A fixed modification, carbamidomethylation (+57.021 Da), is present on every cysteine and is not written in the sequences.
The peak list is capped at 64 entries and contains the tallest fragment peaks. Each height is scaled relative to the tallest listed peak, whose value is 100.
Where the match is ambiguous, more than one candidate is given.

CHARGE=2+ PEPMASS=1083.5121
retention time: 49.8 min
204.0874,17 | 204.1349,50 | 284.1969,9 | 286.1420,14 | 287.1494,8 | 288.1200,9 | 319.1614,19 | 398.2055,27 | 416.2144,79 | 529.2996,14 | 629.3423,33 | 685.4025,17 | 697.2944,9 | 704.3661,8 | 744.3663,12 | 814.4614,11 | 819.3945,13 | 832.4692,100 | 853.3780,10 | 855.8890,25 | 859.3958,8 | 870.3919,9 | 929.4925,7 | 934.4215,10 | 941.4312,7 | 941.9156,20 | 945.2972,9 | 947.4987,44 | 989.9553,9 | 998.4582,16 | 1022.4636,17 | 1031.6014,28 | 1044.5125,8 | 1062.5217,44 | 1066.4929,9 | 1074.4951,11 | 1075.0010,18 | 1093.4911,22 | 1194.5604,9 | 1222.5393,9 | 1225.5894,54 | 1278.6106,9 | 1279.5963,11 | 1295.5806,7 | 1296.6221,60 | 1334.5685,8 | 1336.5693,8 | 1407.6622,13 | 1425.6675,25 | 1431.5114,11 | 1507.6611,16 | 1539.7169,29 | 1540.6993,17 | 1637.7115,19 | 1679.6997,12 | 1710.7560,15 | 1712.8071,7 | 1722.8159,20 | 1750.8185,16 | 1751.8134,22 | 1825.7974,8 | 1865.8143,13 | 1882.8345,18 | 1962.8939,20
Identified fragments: y2 (204.13), b3 (284.20), internal LGD (286.14), y3 (319.16), y4-H2O (398.21), y4 (416.21), y5 (529.30), y6 (685.40), y7 (832.47), b9-NH3 (853.38), y15(2+) (855.89), b9 (870.39), y8-H2O (929.49), b10 (941.43), y17(2+) (941.92), y8 (947.50), y18-NH3(2+) (989.96), y18(2+) (998.46), y9-H2O (1044.51), y9 (1062.52), prec-H2O(2+) (1074.50), prec-NH3(2+) (1075.00), y10 (1225.59), y11-H2O (1278.61), y11-NH3 (1279.60), y11 (1296.62), b13 (1334.57), y12-H2O (1407.66), y12 (1425.67), y13 (1539.72), b15 (1637.71), y15 (1710.76), a16 (1722.82), b16 (1750.82), b16 isotope (1751.81), y16 (1825.80), y17-NH3 (1865.81), y17 (1882.83), b18 (1962.89)
Match: GLLGDGNNEAYDDFRLPN(deam)GK, near certain
Chemical formula: C93H140N26O34 | Mass error: +3.3 ppm | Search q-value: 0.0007 | Measured neutral mass: 2165.010 Da | Order not fixed by the main ion series: G1-L2, G6-N7, G19-K20

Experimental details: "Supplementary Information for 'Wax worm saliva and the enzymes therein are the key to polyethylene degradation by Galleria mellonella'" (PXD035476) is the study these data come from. The sample derives from Galleria mellonella. The sample: material: saliva; time: larva; medium: beeswax. Digested with trypsin. The measurements were made on Q Exactive HF.